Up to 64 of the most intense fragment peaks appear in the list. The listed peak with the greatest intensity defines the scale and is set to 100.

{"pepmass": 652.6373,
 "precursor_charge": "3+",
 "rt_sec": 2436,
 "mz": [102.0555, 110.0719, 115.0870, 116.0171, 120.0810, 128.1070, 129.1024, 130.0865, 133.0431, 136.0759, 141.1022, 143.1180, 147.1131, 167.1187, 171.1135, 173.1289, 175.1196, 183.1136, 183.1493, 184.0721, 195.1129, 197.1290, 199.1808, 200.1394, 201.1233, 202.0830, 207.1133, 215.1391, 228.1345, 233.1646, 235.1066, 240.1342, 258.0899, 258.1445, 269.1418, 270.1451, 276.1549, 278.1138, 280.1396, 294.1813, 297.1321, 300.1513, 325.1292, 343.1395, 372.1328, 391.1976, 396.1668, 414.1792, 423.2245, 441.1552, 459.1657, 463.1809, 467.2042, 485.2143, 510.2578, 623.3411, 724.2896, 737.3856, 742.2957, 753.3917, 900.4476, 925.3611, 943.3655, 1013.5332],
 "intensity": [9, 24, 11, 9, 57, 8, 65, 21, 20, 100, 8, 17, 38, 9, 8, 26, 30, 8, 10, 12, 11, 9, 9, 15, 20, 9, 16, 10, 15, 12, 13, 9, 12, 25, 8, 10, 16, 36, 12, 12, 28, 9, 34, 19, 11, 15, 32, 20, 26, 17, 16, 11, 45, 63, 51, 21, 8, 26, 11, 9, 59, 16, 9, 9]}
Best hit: [+42.0106]-YHAAPC[+57.0215]NSIYNISFEK
Estimated confidence: 0.99
Elemental formula: C88H126N22O27S
Monoisotopic mass: 1954.8883 Da
Error: +0.9 ppm
Intensity explained: 81%
Cleavages seen: 12 of 15
Precursor neutral mass: 1954.890 Da
Marked peaks: 147.1131 -> y1, 276.1549 -> y2, 423.2245 -> y3, 510.2578 -> y4, 623.3411 -> y5, 737.3856 -> y6, 900.4476 -> y7, 1013.5332 -> y8, 343.1395 -> b2, 414.1792 -> b3, 485.2143 -> b4, 742.2957 -> b6, 943.3655 -> b8, 129.1024 -> y1-H2O, 130.0865 -> y1-NH3, 258.1445 -> y2-H2O, 325.1292 -> b2-H2O, 396.1668 -> b3-H2O, 467.2042 -> b4-H2O, 724.2896 -> b6-H2O, 925.3611 -> b8-H2O, 463.1809 -> b8-H2O^2, 173.1289 -> internal-SI-CO, 183.1136 -> internal-SI-H2O, 184.0721 -> internal-NS-H2O, 200.1394 -> internal-NI-CO, 201.1233 -> internal-SI, 202.0830 -> internal-NS, 207.1133 -> internal-SF-CO, 228.1345 -> internal-NI, 235.1066 -> internal-SF, 240.1342 -> internal-AAP, 258.0899 -> internal-PC[+57.0215], 278.1138 -> internal-YN, 280.1396 -> internal-HAA, 372.1328 -> internal-PC[+57.0215]N, 391.1976 -> internal-IYN, 459.1657 -> internal-PC[+57.0215]NS, 102.0555 -> imm(E), 110.0719 -> imm(H), 120.0810 -> imm(F), 133.0431 -> imm(C(cam)), 136.0759 -> imm(Y)

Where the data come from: The analysed material came from Homo sapiens. Experimental condition: material: ejaculated spermatozoa. Digested with trypsin. Peptide fragmentation: HCD.